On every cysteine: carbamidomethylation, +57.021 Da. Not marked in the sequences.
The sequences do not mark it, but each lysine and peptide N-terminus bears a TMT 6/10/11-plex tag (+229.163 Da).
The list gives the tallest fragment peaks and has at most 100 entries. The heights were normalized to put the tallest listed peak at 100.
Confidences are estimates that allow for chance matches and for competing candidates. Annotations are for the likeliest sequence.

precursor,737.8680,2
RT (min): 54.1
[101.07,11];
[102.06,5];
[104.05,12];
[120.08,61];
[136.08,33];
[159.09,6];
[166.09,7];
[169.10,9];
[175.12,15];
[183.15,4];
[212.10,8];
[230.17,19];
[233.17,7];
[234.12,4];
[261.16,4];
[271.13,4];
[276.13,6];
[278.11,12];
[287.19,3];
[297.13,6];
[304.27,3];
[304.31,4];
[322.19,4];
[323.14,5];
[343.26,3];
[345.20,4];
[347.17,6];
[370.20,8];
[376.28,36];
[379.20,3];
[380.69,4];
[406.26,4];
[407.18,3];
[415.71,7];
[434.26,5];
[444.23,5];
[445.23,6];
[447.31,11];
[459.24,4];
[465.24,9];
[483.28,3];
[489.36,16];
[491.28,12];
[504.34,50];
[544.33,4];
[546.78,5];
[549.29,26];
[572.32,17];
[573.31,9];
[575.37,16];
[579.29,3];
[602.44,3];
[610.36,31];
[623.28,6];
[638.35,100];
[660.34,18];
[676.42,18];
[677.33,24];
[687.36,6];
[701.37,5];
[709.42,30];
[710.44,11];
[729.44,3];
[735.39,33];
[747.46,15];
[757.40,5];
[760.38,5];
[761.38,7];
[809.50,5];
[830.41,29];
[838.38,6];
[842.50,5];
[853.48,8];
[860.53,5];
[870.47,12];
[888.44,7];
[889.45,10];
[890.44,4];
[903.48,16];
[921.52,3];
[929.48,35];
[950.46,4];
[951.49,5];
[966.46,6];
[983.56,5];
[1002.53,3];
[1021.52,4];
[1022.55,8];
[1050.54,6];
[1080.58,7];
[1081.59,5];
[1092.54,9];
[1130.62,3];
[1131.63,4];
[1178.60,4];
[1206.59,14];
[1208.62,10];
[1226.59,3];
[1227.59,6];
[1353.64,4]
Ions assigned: 166.09 is y1 +F | 297.13 is y2 +M | 345.20 is b1 +D | 459.24 is b2 +N | 572.32 is b3 +I | 735.39 is b4 +Y | 903.48 is b6 +PA | 1050.54 is b7 +F | 1178.60 is b8 +Q | 407.18 is y3-H2O | 544.33 is a3 | 1022.55 is a7 | 101.07 is immonium Q | 104.05 is immonium M | 120.08 is immonium F | 136.08 is immonium Y | 230.17 is intact tag
Peptide candidates:
  DNIYPAFQMF (prob. 0.90)
Elemental formula: C67[13C]4H100N13[15N]O18S
Error: +3.3 ppm
Intensity explained: 22%
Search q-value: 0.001
Measured neutral mass: 1473.721 Da

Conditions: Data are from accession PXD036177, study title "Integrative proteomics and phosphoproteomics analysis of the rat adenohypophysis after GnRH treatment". The biological source of the sample is Rattus norvegicus. Experimental condition: material: adenohypophysis; multiplexed conditions: negative control and GnRH (gonadorelin) treated. Digestion enzyme: trypsin. Acquired on Q Exactive HF with HCD.